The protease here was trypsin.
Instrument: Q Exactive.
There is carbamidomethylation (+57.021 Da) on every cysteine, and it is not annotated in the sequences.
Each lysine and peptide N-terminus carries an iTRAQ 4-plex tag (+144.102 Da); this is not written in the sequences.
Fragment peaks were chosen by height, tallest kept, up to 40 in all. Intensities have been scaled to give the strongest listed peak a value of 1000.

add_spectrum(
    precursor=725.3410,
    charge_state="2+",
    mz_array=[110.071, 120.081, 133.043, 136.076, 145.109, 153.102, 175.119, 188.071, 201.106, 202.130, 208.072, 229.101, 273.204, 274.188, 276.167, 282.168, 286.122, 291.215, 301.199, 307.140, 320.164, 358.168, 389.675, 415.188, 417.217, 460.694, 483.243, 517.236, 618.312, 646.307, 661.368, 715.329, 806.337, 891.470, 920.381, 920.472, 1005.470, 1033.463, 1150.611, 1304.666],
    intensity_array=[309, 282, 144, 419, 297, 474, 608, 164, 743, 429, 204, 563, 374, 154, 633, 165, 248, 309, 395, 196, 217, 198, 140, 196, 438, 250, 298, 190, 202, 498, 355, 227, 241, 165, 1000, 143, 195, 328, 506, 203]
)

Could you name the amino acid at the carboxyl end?
Leucine or isoleucine, L/I.

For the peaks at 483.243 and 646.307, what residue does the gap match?
The spacing of 163.064 matches tyrosine (Y), whose residue mass is 163.063.

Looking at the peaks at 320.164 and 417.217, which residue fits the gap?
The gap is 97.053, which matches proline (P), residue mass 97.053.

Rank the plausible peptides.
#1 HSNYCNLPMGL (99%)

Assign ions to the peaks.
ion	m/z
immonium H	110.071
immonium C(cam)	133.043
immonium Y	136.076
tag ion	145.109
b1	282.168
int PMG	286.122
y3	320.164
y4	417.217
b6²⁺	460.694
b3	483.243
b7²⁺	517.236
a4	618.312
b4	646.307
b5	806.337
b6	920.381
a7	1005.470
b7	1033.463